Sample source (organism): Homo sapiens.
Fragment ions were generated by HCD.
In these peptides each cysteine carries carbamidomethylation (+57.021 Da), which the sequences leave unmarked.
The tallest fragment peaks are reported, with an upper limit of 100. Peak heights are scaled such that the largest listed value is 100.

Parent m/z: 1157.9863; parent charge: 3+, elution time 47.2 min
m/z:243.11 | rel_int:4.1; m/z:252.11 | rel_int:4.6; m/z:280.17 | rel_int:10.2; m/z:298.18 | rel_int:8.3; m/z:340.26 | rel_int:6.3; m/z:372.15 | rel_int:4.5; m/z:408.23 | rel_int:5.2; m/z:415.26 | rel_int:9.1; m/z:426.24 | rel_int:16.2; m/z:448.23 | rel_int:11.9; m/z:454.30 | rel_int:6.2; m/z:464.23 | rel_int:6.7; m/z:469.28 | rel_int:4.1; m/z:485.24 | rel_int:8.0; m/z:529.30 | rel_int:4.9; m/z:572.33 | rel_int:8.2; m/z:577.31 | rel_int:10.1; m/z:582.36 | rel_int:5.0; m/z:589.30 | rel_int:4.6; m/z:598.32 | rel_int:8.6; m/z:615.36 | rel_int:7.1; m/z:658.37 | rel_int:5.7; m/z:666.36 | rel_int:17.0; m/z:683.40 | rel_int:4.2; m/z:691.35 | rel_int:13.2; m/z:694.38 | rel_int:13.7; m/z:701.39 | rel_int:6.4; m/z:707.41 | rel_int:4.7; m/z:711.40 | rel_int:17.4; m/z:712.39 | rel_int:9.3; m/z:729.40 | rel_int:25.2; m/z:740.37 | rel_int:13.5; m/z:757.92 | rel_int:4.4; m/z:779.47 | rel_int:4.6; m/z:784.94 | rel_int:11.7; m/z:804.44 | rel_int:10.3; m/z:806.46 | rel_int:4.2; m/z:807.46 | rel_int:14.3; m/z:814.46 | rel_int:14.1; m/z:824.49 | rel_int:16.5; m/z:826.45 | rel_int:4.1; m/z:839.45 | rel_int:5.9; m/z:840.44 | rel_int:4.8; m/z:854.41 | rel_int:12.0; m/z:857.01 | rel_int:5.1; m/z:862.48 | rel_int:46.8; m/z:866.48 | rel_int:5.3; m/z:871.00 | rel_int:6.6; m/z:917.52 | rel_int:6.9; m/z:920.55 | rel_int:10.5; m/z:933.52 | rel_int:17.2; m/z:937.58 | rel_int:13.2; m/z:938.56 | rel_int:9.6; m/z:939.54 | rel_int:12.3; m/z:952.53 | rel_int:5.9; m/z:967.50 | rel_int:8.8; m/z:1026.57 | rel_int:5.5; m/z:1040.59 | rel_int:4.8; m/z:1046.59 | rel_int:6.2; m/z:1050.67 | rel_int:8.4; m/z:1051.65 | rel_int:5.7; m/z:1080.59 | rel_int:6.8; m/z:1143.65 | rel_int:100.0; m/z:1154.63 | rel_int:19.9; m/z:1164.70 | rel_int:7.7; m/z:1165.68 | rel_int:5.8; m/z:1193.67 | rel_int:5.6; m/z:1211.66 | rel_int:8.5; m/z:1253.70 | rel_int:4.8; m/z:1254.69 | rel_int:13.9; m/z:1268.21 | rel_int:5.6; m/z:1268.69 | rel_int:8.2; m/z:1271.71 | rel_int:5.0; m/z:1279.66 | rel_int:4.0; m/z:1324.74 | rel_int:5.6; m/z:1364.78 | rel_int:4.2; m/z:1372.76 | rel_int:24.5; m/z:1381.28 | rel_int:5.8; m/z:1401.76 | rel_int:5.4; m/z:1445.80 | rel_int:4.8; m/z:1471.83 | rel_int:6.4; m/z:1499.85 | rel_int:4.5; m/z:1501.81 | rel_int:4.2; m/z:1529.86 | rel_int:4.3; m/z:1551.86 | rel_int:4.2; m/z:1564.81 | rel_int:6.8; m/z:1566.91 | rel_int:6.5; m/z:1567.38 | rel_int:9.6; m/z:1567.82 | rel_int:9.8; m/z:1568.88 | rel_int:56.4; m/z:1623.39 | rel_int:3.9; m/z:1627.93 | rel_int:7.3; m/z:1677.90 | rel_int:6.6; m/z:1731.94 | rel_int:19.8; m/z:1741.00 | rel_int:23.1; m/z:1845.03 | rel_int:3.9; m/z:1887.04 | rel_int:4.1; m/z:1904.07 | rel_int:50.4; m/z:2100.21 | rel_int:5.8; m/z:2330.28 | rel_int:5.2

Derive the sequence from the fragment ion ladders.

Since the precursor at m/z 1157.9863 has charge 3+, its neutral mass is 3470.937 Da.

The y-ion series, read from the C-terminus, with a start of 19.018 (water plus a proton):
y(n) 415.26: +396.24 = residues left unassigned
y(n) 529.30: +114.04 = N
y(n) 666.36: +137.06 = H
y(n) 862.48: +196.12 = a gap that may be P + V (this step gives no order)
y(n) 933.52: +71.04 = A
y(n) 1046.59: +113.07 = L/I
y(n) 1143.65: +97.06 = P
y(n) 1271.71: +128.06 = Q
y(n) 1372.76: +101.05 = T
y(n) 1471.83: +99.07 = V
y(n) 1568.88: +97.05 = P
y(n) 1731.94: +163.06 = Y
y(n) 1845.03: +113.09 = L/I
How far from the last y ion to MH+? 1626.91 = residues left unassigned

Reading the b ions from the N-terminus, with a proton (1.007) as the start:
b(n) 340.26: +339.25 = residues left unassigned
b(n) 454.30: +114.04 = N
b(n) 582.36: +128.06 = Q
b(n) 711.40: +129.04 = E
b(n) 824.49: +113.09 = L/I
b(n) 937.58: +113.09 = L/I
b(n) 1050.67: +113.09 = L/I
b(n) 1164.70: +114.03 = N
b(n) 1499.85: +335.15 = residues left unassigned
b(n) 1741.00: +241.15 = a gap that may be L/I + Q (this step gives no order)
b(n) 1904.07: +163.07 = Y
b(n) 2100.21: +196.14 = a gap that may be P + V (this step gives no order)

Given the precursor mass, the b ion at 1499.85 and the y ion at 1845.03 break bonds that are 128.07 apart: Q

From these steps alone: [339.25]NQELLLN[335.15]QLYPVTQPLA[196.12]HN[396.24]. L = Leu or Ile.

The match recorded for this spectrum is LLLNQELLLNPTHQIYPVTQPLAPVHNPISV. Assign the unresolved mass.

LLL accounts for the 339.25 gap (calc. 339.252).
PTH accounts for the 335.15 gap (calc. 335.159).
PV accounts for the 196.12 gap (calc. 196.121).
PISV accounts for the 396.24 gap (calc. 396.237).
Whole peptide: calculated 3470.929 Da, measured 3470.937.

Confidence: 0.99
Peaks accounted for: 243.11 = int(NQ), 252.11 = int(HN), 280.17 = int(PVT-H2O), 298.18 = int(PVT), 340.26 = b3, 372.15 = int(NQE), 415.26 = y4, 426.24 = int(LNPT), 448.23 = int(PVHN), 454.30 = b4, 464.23 = int(PTHQ), 469.28 = int(LLNQ), 485.24 = int(LNQE), 529.30 = y5, 572.33 = y11 2+, 577.31 = int(PTHQI), 582.36 = b5, 615.36 = int(PLAPVH), 658.37 = int(PVHNPI), 666.36 = y6, 694.38 = b6-NH3, 711.40 = b6, 740.37 = int(PTHQIY), 784.94 = y15 2+, 807.46 = b7-NH3, 814.46 = b14 2+, 824.49 = b7, 862.48 = y8, 866.48 = y16 2+, 871.00 = b15 2+, 920.55 = b8-NH3, 933.52 = y9, 937.58 = b8, 952.53 = b16 2+, 1046.59 = y10, 1050.67 = b9, 1143.65 = y11, 1154.63 = y21 2+, 1164.70 = b10, 1211.66 = y22 2+, 1253.70 = y12-H2O, 1254.69 = y12-NH3, 1271.71 = y12, 1324.74 = y24 2+, 1372.76 = y13, 1381.28 = y25 2+, 1445.80 = y26 2+, 1471.83 = y14, 1499.85 = b13, 1551.86 = y15-NH3, 1568.88 = y15, 1623.39 = y29 2+, 1627.93 = b14, 1731.94 = y16, 1741.00 = b15, 1845.03 = y17, 1887.04 = b16-NH3, 1904.07 = b16, 2100.21 = b18